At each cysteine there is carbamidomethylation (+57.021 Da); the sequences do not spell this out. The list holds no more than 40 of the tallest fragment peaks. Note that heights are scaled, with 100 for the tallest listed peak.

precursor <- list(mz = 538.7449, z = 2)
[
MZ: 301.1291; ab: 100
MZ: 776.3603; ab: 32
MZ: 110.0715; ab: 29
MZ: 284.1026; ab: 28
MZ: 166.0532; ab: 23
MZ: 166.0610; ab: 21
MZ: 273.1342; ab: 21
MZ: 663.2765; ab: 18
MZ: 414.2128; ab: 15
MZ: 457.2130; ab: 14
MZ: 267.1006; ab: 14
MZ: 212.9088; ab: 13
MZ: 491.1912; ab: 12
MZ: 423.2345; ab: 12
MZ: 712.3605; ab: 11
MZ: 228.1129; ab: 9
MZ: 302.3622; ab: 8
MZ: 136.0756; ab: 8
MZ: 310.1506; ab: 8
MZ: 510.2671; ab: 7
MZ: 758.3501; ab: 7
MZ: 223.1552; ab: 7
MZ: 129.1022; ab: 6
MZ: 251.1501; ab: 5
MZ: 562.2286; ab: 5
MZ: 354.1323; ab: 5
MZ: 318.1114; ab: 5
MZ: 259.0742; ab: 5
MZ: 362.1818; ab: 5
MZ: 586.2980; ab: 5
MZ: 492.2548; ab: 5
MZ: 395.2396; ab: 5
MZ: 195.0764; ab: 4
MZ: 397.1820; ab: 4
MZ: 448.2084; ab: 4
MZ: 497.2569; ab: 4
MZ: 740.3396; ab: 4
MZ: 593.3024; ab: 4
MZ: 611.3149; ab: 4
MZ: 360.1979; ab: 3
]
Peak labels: {"166.0532": "y1 +M[Oxidation]", "267.1006": "y2 +T", "354.1323": "y3 +S", "491.1912": "y4 +H", "562.2286": "y5 +A", "663.2765": "y6 +T", "776.3603": "y7 +I", "457.2130": "y8 2+ +H", "301.1291": "b2 +YH", "414.2128": "b3 +I", "586.2980": "b5 +TA", "362.1818": "b6 2+ +H", "712.3605": "y7-CH4SO", "758.3501": "y7-H2O", "448.2084": "y8-H2O 2+", "273.1342": "a2", "223.1552": "internal HI-CO", "251.1501": "internal HI", "310.1506": "internal TAH", "397.1820": "internal TAHS", "423.2345": "internal HITA", "110.0715": "imm(H)", "136.0756": "imm(Y)"}
Call: YHITAHSTM[Oxidation] [99%]
PTMs: oxidation on M9 | Molecular formula: C46H69N13O15S | Explained intensity: 73% | Cleavages seen: 8 of 8 | Residues the ladder does not order: none

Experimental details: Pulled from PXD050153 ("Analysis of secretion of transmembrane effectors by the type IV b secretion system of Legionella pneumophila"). The sample was obtained from Legionella pneumophila. Proteins were cut into peptides with trypsin. Acquired on Q Exactive with HCD.